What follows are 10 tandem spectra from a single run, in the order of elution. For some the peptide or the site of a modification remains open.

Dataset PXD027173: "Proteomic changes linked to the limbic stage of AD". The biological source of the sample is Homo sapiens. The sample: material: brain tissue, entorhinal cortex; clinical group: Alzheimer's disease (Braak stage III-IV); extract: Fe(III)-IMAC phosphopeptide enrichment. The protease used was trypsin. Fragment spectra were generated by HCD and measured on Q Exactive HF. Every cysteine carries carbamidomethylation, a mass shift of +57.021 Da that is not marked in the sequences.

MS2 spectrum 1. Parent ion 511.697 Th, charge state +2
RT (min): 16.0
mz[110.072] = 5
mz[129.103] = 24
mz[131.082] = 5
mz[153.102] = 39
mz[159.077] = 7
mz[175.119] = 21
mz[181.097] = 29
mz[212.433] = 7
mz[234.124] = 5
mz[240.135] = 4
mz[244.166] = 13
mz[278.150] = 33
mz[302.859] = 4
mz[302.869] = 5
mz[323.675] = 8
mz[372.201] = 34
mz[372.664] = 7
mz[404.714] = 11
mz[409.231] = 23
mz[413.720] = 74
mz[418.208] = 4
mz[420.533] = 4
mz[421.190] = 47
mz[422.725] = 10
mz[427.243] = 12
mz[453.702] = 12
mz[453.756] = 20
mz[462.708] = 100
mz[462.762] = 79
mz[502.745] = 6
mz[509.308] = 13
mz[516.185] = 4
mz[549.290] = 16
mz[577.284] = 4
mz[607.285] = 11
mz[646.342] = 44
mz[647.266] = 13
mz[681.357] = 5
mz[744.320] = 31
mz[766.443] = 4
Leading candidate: T(+79.97)PPAS(+79.97)PHR
Probability: 99%
Close rivals: -
Formula: C37H61N13O17P2; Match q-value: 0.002
Identified fragments:
mz[110.072] = 5 "immonium H"
mz[129.103] = 24 "none"
mz[131.082] = 5 "none"
mz[153.102] = 39 "none"
mz[159.077] = 7 "none"
mz[175.119] = 21 "y1"
mz[181.097] = 29 "b2-H3PO4"
mz[212.433] = 7 "none"
mz[234.124] = 5 "none"
mz[240.135] = 4 "none"
mz[244.166] = 13 "none"
mz[278.150] = 33 "b3-H3PO4"
mz[302.859] = 4 "none"
mz[302.869] = 5 "none"
mz[323.675] = 8 "y6-H3PO4++"
mz[372.201] = 34 "y7-H3PO4++"
mz[372.664] = 7 "y6++"
mz[404.714] = 11 "none"
mz[409.231] = 23 "y3"
mz[413.720] = 74 "none"
mz[418.208] = 4 "none"
mz[420.533] = 4 "none"
mz[421.190] = 47 "y7++"
mz[422.725] = 10 "none"
mz[427.243] = 12 "none"
mz[453.702] = 12 "none"
mz[453.756] = 20 "none"
mz[462.708] = 100 "parent-H3PO4++"
mz[462.762] = 79 "none"
mz[502.745] = 6 "none"
mz[509.308] = 13 "none"
mz[516.185] = 4 "b5-H3PO4"
mz[549.290] = 16 "y5-H3PO4"
mz[577.284] = 4 "none"
mz[607.285] = 11 "none"
mz[646.342] = 44 "y6-H3PO4"
mz[647.266] = 13 "y5"
mz[681.357] = 5 "none"
mz[744.320] = 31 "y6"
mz[766.443] = 4 "none"

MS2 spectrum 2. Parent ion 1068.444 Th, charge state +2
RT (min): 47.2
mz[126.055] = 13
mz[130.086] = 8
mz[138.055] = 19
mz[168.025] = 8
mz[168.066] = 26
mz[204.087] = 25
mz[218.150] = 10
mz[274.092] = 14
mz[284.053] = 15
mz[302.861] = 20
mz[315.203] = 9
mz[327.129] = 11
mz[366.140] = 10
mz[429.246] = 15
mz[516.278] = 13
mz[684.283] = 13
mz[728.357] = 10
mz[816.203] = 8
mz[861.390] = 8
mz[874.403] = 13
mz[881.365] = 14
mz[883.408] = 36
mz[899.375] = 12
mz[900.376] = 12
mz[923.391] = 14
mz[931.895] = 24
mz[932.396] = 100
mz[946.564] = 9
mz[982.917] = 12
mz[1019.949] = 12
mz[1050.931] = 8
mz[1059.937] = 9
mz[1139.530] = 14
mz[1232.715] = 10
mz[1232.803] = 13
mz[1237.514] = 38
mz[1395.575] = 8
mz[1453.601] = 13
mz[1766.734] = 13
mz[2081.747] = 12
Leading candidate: GDTPPSEGSAPGSTS(+79.97)PDSPGGAK
Probability: 65%
Close rivals: GDTPPSEGSAPGST(+79.97)SPDSPGGAK - 10%; GDTPPSEGSAPGS(+79.97)TSPDSPGGAK - 10%
The fragments leave the site open.
Identified fragments (top candidate):
mz[126.055] = 13 "none"
mz[130.086] = 8 "y1-NH3"
mz[138.055] = 19 "none"
mz[168.025] = 8 "none"
mz[168.066] = 26 "none"
mz[204.087] = 25 "none"
mz[218.150] = 10 "y2"
mz[274.092] = 14 "none"
mz[284.053] = 15 "none"
mz[302.861] = 20 "none"
mz[315.203] = 9 "none"
mz[327.129] = 11 "none"
mz[366.140] = 10 "none"
mz[429.246] = 15 "y5"
mz[516.278] = 13 "y6"
mz[684.283] = 13 "b7"
mz[728.357] = 10 "y8"
mz[816.203] = 8 "none"
mz[861.390] = 8 "none"
mz[874.403] = 13 "none"
mz[881.365] = 14 "b10-H2O"
mz[883.408] = 36 "none"
mz[899.375] = 12 "b10"
mz[900.376] = 12 "b10 M+1"
mz[923.391] = 14 "none"
mz[931.895] = 24 "y20++"
mz[932.396] = 100 "none"
mz[946.564] = 9 "none"
mz[982.917] = 12 "none"
mz[1019.949] = 12 "none"
mz[1050.931] = 8 "none"
mz[1059.937] = 9 "parent-NH3++"
mz[1139.530] = 14 "y13-H3PO4"
mz[1232.715] = 10 "none"
mz[1232.803] = 13 "none"
mz[1237.514] = 38 "y13"
mz[1395.575] = 8 "y15"
mz[1453.601] = 13 "none"
mz[1766.734] = 13 "none"
mz[2081.747] = 12 "none"

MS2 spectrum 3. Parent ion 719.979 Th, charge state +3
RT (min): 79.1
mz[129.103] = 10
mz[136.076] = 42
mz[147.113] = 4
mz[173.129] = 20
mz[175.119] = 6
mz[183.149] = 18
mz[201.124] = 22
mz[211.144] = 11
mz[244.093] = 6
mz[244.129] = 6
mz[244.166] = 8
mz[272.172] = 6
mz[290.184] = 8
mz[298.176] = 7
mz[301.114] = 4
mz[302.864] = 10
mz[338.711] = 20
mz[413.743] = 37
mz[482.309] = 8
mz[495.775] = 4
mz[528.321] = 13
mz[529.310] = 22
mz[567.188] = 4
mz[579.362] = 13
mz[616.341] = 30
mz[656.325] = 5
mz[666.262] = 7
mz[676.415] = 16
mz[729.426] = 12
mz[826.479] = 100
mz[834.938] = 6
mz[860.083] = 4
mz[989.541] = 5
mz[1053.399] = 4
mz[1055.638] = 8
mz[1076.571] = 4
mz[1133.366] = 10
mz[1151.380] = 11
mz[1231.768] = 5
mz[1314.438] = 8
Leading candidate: SRS(+79.97)SS(+79.97)VGSSSSYPISPAVSR
Probability: 15%
Close rivals: SRSS(+79.97)S(+79.97)VGSSSSYPISPAVSR - 15%; S(+79.97)RSSS(+79.97)VGSSSSYPISPAVSR - 15%; S(+79.97)RSS(+79.97)SVGSSSSYPISPAVSR - 15%
The fragments leave the site open.
Identified fragments (top candidate):
mz[129.103] = 10 "none"
mz[136.076] = 42 "immonium Y"
mz[147.113] = 4 "none"
mz[173.129] = 20 "internal IS-CO"
mz[175.119] = 6 "y1"
mz[183.149] = 18 "internal PI-CO"
mz[201.124] = 22 "internal IS"
mz[211.144] = 11 "internal PI"
mz[244.093] = 6 "none"
mz[244.129] = 6 "internal VGS"
mz[244.166] = 8 "none"
mz[272.172] = 6 "none"
mz[290.184] = 8 "none"
mz[298.176] = 7 "internal PIS"
mz[301.114] = 4 "none"
mz[302.864] = 10 "none"
mz[338.711] = 20 "none"
mz[413.743] = 37 "y8++"
mz[482.309] = 8 "none"
mz[495.775] = 4 "none"
mz[528.321] = 13 "none"
mz[529.310] = 22 "y5"
mz[567.188] = 4 "b5-H3PO4"
mz[579.362] = 13 "none"
mz[616.341] = 30 "y6"
mz[656.325] = 5 "none"
mz[666.262] = 7 "b6-H3PO4"
mz[676.415] = 16 "none"
mz[729.426] = 12 "y7"
mz[826.479] = 100 "y8"
mz[834.938] = 6 "none"
mz[860.083] = 4 "none"
mz[989.541] = 5 "y9"
mz[1053.399] = 4 "none"
mz[1055.638] = 8 "none"
mz[1076.571] = 4 "y10"
mz[1133.366] = 10 "none"
mz[1151.380] = 11 "b11-H2O"
mz[1231.768] = 5 "none"
mz[1314.438] = 8 "b12-H2O"

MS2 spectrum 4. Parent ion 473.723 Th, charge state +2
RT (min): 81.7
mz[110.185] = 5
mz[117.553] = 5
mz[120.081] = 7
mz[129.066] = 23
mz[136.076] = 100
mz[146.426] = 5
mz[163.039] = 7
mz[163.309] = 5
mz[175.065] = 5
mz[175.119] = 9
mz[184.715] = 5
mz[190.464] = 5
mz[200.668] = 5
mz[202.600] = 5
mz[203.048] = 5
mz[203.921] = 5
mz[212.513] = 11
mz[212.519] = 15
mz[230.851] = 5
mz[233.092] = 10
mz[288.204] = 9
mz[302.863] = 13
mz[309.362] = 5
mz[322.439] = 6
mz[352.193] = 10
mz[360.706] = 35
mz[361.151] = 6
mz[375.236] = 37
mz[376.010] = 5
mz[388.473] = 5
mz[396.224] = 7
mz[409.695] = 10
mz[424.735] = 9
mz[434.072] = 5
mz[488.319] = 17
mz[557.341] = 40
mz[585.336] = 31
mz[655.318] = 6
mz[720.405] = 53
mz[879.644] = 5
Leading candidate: GAYS(+79.97)LSIR
Probability: 99%
Close rivals: -
Formula: C38H64N11O15P; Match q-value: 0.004
Identified fragments:
mz[110.185] = 5 "none"
mz[117.553] = 5 "none"
mz[120.081] = 7 "none"
mz[129.066] = 23 "b2"
mz[136.076] = 100 "immonium Y"
mz[146.426] = 5 "none"
mz[163.039] = 7 "none"
mz[163.309] = 5 "none"
mz[175.065] = 5 "none"
mz[175.119] = 9 "y1"
mz[184.715] = 5 "none"
mz[190.464] = 5 "none"
mz[200.668] = 5 "none"
mz[202.600] = 5 "none"
mz[203.048] = 5 "none"
mz[203.921] = 5 "none"
mz[212.513] = 11 "none"
mz[212.519] = 15 "none"
mz[230.851] = 5 "none"
mz[233.092] = 10 "none"
mz[288.204] = 9 "y2"
mz[302.863] = 13 "none"
mz[309.362] = 5 "none"
mz[322.439] = 6 "none"
mz[352.193] = 10 "none"
mz[360.706] = 35 "y6-H3PO4++"
mz[361.151] = 6 "b4-H3PO4"
mz[375.236] = 37 "y3"
mz[376.010] = 5 "none"
mz[388.473] = 5 "none"
mz[396.224] = 7 "y7-H3PO4++"
mz[409.695] = 10 "y6++"
mz[424.735] = 9 "parent-H3PO4++"
mz[434.072] = 5 "none"
mz[488.319] = 17 "y4"
mz[557.341] = 40 "y5-H3PO4"
mz[585.336] = 31 "none"
mz[655.318] = 6 "y5"
mz[720.405] = 53 "y6-H3PO4"
mz[879.644] = 5 "none"

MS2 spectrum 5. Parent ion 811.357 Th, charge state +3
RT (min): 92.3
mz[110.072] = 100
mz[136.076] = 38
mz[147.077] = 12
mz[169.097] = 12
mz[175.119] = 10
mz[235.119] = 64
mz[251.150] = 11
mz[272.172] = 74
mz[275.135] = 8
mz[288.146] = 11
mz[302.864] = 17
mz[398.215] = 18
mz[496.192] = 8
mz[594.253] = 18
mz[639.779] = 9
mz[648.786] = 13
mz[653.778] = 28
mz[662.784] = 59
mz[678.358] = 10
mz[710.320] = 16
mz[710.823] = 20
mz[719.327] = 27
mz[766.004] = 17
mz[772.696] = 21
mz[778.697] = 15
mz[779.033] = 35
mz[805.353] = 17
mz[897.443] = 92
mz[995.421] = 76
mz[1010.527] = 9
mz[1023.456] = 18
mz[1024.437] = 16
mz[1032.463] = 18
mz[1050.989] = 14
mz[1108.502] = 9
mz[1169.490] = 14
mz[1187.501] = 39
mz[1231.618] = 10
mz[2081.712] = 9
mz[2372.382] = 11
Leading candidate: HPAEEPEYAYHIPSSLDGS(+79.97)PR
Probability: 90%
Close rivals: -
Formula: C104H151N28O38P; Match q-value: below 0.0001
Identified fragments:
mz[110.072] = 100 "immonium H"
mz[136.076] = 38 "immonium Y"
mz[147.077] = 12 "none"
mz[169.097] = 12 "internal PA"
mz[175.119] = 10 "y1"
mz[235.119] = 64 "b2"
mz[251.150] = 11 "internal HI"
mz[272.172] = 74 "y2"
mz[275.135] = 8 "none"
mz[288.146] = 11 "b3-H2O"
mz[302.864] = 17 "none"
mz[398.215] = 18 "y4-H3PO4"
mz[496.192] = 8 "y4"
mz[594.253] = 18 "b10++"
mz[639.779] = 9 "none"
mz[648.786] = 13 "none"
mz[653.778] = 28 "b11-H2O++"
mz[662.784] = 59 "b11++"
mz[678.358] = 10 "none"
mz[710.320] = 16 "b12-H2O++"
mz[710.823] = 20 "b12-H2O++ M+1"
mz[719.327] = 27 "b12++"
mz[766.004] = 17 "none"
mz[772.696] = 21 "none"
mz[778.697] = 15 "parent-H3PO4+++"
mz[779.033] = 35 "parent-H3PO4+++ M+1"
mz[805.353] = 17 "parent-H2O+++"
mz[897.443] = 92 "y9-H3PO4"
mz[995.421] = 76 "y9"
mz[1010.527] = 9 "y10-H3PO4"
mz[1023.456] = 18 "none"
mz[1024.437] = 16 "b9"
mz[1032.463] = 18 "none"
mz[1050.989] = 14 "none"
mz[1108.502] = 9 "y10"
mz[1169.490] = 14 "b10-H2O"
mz[1187.501] = 39 "b10"
mz[1231.618] = 10 "none"
mz[2081.712] = 9 "none"
mz[2372.382] = 11 "none"

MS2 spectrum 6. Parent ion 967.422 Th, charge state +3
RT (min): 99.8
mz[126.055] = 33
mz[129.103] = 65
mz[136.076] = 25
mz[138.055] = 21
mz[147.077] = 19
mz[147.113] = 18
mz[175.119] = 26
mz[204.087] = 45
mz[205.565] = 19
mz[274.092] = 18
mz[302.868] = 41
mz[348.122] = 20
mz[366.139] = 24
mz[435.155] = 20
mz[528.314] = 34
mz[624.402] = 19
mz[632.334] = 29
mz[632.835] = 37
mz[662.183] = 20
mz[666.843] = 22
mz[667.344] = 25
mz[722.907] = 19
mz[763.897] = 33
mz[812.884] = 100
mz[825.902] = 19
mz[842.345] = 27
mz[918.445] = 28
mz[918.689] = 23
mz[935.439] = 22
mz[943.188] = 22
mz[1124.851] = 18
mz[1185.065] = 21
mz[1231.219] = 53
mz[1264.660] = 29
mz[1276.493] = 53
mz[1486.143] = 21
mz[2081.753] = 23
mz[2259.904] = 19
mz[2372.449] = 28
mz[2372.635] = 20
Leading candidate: M(+15.99)AESPCSPSGQQPPS(+79.97)PPSPDELPANVK
Probability: 80%
Close rivals: M(+15.99)AESPCSPSGQQPPSPPS(+79.97)PDELPANVK - 10%
The fragments leave the site open.
Identified fragments (top candidate):
mz[126.055] = 33 "none"
mz[129.103] = 65 "y1-H2O"
mz[136.076] = 25 "none"
mz[138.055] = 21 "none"
mz[147.077] = 19 "none"
mz[147.113] = 18 "y1"
mz[175.119] = 26 "none"
mz[204.087] = 45 "none"
mz[205.565] = 19 "none"
mz[274.092] = 18 "none"
mz[302.868] = 41 "none"
mz[348.122] = 20 "b3"
mz[366.139] = 24 "none"
mz[435.155] = 20 "b4"
mz[528.314] = 34 "y5"
mz[624.402] = 19 "none"
mz[632.334] = 29 "y12++"
mz[632.835] = 37 "y12++ M+1"
mz[662.183] = 20 "none"
mz[666.843] = 22 "y13-H3PO4++"
mz[667.344] = 25 "y13-H3PO4++ M+1"
mz[722.907] = 19 "none"
mz[763.897] = 33 "y15-H3PO4++"
mz[812.884] = 100 "y15++"
mz[825.902] = 19 "none"
mz[842.345] = 27 "none"
mz[918.445] = 28 "none"
mz[918.689] = 23 "none"
mz[935.439] = 22 "none"
mz[943.188] = 22 "none"
mz[1124.851] = 18 "none"
mz[1185.065] = 21 "none"
mz[1231.219] = 53 "none"
mz[1264.660] = 29 "none"
mz[1276.493] = 53 "b12"
mz[1486.143] = 21 "none"
mz[2081.753] = 23 "none"
mz[2259.904] = 19 "none"
mz[2372.449] = 28 "none"
mz[2372.635] = 20 "none"

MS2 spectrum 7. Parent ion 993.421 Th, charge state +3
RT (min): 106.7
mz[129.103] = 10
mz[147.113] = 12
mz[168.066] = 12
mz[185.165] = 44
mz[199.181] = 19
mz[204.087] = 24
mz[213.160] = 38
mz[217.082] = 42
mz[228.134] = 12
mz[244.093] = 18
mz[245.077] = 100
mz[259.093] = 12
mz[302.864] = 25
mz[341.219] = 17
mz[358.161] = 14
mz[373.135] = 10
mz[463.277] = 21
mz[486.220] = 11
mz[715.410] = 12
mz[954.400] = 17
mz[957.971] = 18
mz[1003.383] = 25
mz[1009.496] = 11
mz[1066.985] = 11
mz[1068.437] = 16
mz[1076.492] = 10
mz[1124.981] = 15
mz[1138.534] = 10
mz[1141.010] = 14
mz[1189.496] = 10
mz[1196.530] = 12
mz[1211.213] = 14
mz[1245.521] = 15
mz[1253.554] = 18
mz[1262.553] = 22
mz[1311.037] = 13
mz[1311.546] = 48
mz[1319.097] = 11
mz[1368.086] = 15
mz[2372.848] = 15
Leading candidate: DELNEELIQEES(+79.97)SEDEGEYEEVRK
Probability: 50%
Close rivals: DELNEELIQEESS(+79.97)EDEGEYEEVRK - 40%
The fragments leave the site open.
Identified fragments (top candidate):
mz[129.103] = 10 "y1-H2O"
mz[147.113] = 12 "y1"
mz[168.066] = 12 "none"
mz[185.165] = 44 "none"
mz[199.181] = 19 "none"
mz[204.087] = 24 "none"
mz[213.160] = 38 "none"
mz[217.082] = 42 "a2"
mz[228.134] = 12 "none"
mz[244.093] = 18 "none"
mz[245.077] = 100 "b2"
mz[259.093] = 12 "none"
mz[302.864] = 25 "none"
mz[341.219] = 17 "none"
mz[358.161] = 14 "b3"
mz[373.135] = 10 "internal NEE"
mz[463.277] = 21 "none"
mz[486.220] = 11 "internal ELNE"
mz[715.410] = 12 "none"
mz[954.400] = 17 "none"
mz[957.971] = 18 "none"
mz[1003.383] = 25 "y16-NH3++"
mz[1009.496] = 11 "y8"
mz[1066.985] = 11 "none"
mz[1068.437] = 16 "y17++"
mz[1076.492] = 10 "none"
mz[1124.981] = 15 "y18++"
mz[1138.534] = 10 "y9"
mz[1141.010] = 14 "none"
mz[1189.496] = 10 "y19++"
mz[1196.530] = 12 "b10-NH3"
mz[1211.213] = 14 "none"
mz[1245.521] = 15 "y20-NH3++"
mz[1253.554] = 18 "y10"
mz[1262.553] = 22 "none"
mz[1311.037] = 13 "y21++"
mz[1311.546] = 48 "none"
mz[1319.097] = 11 "none"
mz[1368.086] = 15 "none"
mz[2372.848] = 15 "none"

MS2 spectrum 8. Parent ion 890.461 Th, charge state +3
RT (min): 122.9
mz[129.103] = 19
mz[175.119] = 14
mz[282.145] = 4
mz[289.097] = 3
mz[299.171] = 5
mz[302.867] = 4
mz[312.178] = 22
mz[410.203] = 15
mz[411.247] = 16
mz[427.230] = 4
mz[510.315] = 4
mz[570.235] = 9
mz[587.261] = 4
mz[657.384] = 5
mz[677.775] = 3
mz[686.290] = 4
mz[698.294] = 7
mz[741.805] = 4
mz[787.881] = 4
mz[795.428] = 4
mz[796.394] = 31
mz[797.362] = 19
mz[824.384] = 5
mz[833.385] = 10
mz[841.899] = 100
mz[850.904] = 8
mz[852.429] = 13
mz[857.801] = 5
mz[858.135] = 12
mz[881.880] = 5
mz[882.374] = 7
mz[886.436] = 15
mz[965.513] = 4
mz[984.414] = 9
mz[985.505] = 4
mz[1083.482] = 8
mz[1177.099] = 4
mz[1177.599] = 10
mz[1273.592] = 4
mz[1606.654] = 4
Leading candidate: STKPSLSPSKPQSS(+79.97)LVIPTSLFCK
Probability: 25%
Close rivals: STKPSLSPSKPQS(+79.97)SLVIPTSLFCK - 15%; STKPSLS(+79.97)PSKPQSSLVIPTSLFCK - 10%; STKPSLSPS(+79.97)KPQSSLVIPTSLFCK - 5%
The fragments leave the site open.
Identified fragments (top candidate):
mz[129.103] = 19 "y1-H2O"
mz[175.119] = 14 "none"
mz[282.145] = 4 "none"
mz[289.097] = 3 "none"
mz[299.171] = 5 "b3-H2O"
mz[302.867] = 4 "none"
mz[312.178] = 22 "none"
mz[410.203] = 15 "none"
mz[411.247] = 16 "none"
mz[427.230] = 4 "none"
mz[510.315] = 4 "none"
mz[570.235] = 9 "none"
mz[587.261] = 4 "none"
mz[657.384] = 5 "none"
mz[677.775] = 3 "none"
mz[686.290] = 4 "none"
mz[698.294] = 7 "none"
mz[741.805] = 4 "none"
mz[787.881] = 4 "none"
mz[795.428] = 4 "none"
mz[796.394] = 31 "none"
mz[797.362] = 19 "none"
mz[824.384] = 5 "none"
mz[833.385] = 10 "none"
mz[841.899] = 100 "none"
mz[850.904] = 8 "none"
mz[852.429] = 13 "y7"
mz[857.801] = 5 "parent-H3PO4+++"
mz[858.135] = 12 "parent-H3PO4+++ M+1"
mz[881.880] = 5 "none"
mz[882.374] = 7 "none"
mz[886.436] = 15 "none"
mz[965.513] = 4 "y8"
mz[984.414] = 9 "none"
mz[985.505] = 4 "none"
mz[1083.482] = 8 "none"
mz[1177.099] = 4 "y21++"
mz[1177.599] = 10 "y21++ M+1"
mz[1273.592] = 4 "none"
mz[1606.654] = 4 "none"

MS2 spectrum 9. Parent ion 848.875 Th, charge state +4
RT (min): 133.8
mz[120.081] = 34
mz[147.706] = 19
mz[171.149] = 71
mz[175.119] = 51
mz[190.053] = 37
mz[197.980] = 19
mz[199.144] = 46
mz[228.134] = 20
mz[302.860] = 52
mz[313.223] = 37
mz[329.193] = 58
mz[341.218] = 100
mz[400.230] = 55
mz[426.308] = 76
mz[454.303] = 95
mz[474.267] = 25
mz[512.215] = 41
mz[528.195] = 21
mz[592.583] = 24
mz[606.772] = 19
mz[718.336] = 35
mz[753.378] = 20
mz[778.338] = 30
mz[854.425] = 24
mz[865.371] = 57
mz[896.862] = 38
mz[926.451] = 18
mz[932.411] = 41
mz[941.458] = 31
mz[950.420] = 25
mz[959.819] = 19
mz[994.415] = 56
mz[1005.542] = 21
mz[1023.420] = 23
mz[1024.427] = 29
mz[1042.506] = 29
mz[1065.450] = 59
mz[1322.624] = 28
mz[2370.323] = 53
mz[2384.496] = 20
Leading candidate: LGGLLPPGGEGGPEATVVS(+79.97)DEDEAAEM(+15.99)EDEAVR
Probability: 85%
Close rivals: -
Formula: C137H219N36O60PS
Identified fragments:
mz[120.081] = 34 "none"
mz[147.706] = 19 "none"
mz[171.149] = 71 "none"
mz[175.119] = 51 "y1"
mz[190.053] = 37 "none"
mz[197.980] = 19 "none"
mz[199.144] = 46 "none"
mz[228.134] = 20 "b3"
mz[302.860] = 52 "none"
mz[313.223] = 37 "a4"
mz[329.193] = 58 "none"
mz[341.218] = 100 "b4"
mz[400.230] = 55 "none"
mz[426.308] = 76 "a5"
mz[454.303] = 95 "b5"
mz[474.267] = 25 "y4"
mz[512.215] = 41 "none"
mz[528.195] = 21 "none"
mz[592.583] = 24 "none"
mz[606.772] = 19 "none"
mz[718.336] = 35 "y6"
mz[753.378] = 20 "none"
mz[778.338] = 30 "none"
mz[854.425] = 24 "none"
mz[865.371] = 57 "y7"
mz[896.862] = 38 "y16-H3PO4++"
mz[926.451] = 18 "none"
mz[932.411] = 41 "none"
mz[941.458] = 31 "none"
mz[950.420] = 25 "none"
mz[959.819] = 19 "none"
mz[994.415] = 56 "y8"
mz[1005.542] = 21 "b12"
mz[1023.420] = 23 "none"
mz[1024.427] = 29 "none"
mz[1042.506] = 29 "none"
mz[1065.450] = 59 "y9"
mz[1322.624] = 28 "none"
mz[2370.323] = 53 "none"
mz[2384.496] = 20 "none"

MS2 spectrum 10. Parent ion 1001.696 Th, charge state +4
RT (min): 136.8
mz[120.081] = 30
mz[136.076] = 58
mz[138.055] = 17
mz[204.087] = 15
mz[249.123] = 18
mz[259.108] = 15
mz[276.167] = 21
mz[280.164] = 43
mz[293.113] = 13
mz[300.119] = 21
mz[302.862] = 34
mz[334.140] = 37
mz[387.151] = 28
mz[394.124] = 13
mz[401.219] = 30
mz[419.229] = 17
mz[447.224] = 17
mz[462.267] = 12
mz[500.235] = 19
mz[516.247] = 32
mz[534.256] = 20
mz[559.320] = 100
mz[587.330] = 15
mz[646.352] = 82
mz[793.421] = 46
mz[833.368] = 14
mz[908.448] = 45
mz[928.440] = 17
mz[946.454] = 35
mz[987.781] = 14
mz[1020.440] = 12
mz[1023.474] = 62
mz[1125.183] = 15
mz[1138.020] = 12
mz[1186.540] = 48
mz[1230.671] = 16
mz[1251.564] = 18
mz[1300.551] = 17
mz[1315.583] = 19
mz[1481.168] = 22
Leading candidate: EFGISPSDIPFSQGSGSRPDLS(+79.97)PSYEYDDFSPSVTR
Probability: 40%
Close rivals: EFGISPSDIPFS(+79.97)QGSGSRPDLSPSYEYDDFSPSVTR - 15%; EFGISPSDIPFSQGS(+79.97)GSRPDLSPSYEYDDFSPSVTR - 15%; EFGISPSDIPFSQGSGS(+79.97)RPDLSPSYEYDDFSPSVTR - 10%
The fragments leave the site open.
Identified fragments (top candidate):
mz[120.081] = 30 "immonium F"
mz[136.076] = 58 "immonium Y"
mz[138.055] = 17 "none"
mz[204.087] = 15 "none"
mz[249.123] = 18 "a2"
mz[259.108] = 15 "b2-H2O"
mz[276.167] = 21 "y2"
mz[280.164] = 43 "y5++"
mz[293.113] = 13 "internal YE"
mz[300.119] = 21 "internal PSD"
mz[302.862] = 34 "none"
mz[334.140] = 37 "b3"
mz[387.151] = 28 "internal SPSD"
mz[394.124] = 13 "internal YDD"
mz[401.219] = 30 "none"
mz[419.229] = 17 "a4"
mz[447.224] = 17 "b4"
mz[462.267] = 12 "y4"
mz[500.235] = 19 "none"
mz[516.247] = 32 "b5-H2O"
mz[534.256] = 20 "b5"
mz[559.320] = 100 "y5"
mz[587.330] = 15 "none"
mz[646.352] = 82 "y6"
mz[793.421] = 46 "y7"
mz[833.368] = 14 "b8"
mz[908.448] = 45 "y8"
mz[928.440] = 17 "b9-H2O"
mz[946.454] = 35 "b9"
mz[987.781] = 14 "none"
mz[1020.440] = 12 "none"
mz[1023.474] = 62 "y9"
mz[1125.183] = 15 "none"
mz[1138.020] = 12 "none"
mz[1186.540] = 48 "y10"
mz[1230.671] = 16 "none"
mz[1251.564] = 18 "none"
mz[1300.551] = 17 "none"
mz[1315.583] = 19 "y11"
mz[1481.168] = 22 "none"